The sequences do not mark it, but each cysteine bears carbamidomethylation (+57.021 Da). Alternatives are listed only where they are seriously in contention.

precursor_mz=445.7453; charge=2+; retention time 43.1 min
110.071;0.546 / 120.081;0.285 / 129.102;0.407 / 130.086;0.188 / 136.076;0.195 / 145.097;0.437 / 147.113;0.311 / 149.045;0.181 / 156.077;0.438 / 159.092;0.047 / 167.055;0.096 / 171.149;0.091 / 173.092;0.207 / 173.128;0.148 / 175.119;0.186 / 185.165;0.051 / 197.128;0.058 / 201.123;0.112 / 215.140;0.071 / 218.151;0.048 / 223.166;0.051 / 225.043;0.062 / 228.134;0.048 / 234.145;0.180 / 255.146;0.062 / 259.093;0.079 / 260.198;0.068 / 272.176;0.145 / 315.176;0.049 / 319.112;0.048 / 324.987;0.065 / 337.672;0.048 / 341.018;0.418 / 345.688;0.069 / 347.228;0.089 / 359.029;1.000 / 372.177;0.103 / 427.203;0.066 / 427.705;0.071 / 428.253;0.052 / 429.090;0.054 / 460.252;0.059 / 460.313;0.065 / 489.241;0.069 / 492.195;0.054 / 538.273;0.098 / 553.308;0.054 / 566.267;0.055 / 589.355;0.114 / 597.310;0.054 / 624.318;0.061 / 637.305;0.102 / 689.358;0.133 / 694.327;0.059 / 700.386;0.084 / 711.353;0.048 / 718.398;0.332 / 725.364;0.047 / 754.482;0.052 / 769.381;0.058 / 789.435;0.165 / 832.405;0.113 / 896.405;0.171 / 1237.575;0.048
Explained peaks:
147.113: y1
234.145: y2
347.228: y3
460.313: y4
589.355: y5
718.398: y6
789.435: y7
173.092: b2
129.102: y1-H2O
130.086: y1-NH3
700.386: y6-H2O
145.097: a2
372.177: int(EEL)
Putative peptide: TAEELISK [99%]
Chemical formula: C38H67N9O15 | Error: +0.4 ppm | Bond coverage: 7 of 7

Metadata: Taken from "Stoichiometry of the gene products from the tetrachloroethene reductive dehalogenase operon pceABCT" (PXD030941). Sonication lysis, ultracentrifugation into soluble and membrane fractions, RapiGest, reduction/alkylation, Trypsin/LysC digestion, C18 stage tip; nanoLC C18 150 min gradient on Orbitrap Exploris 480, DDA top10 HCD. Digestion of the proteins employed trypsin. Spectra were acquired on Orbitrap Exploris 480.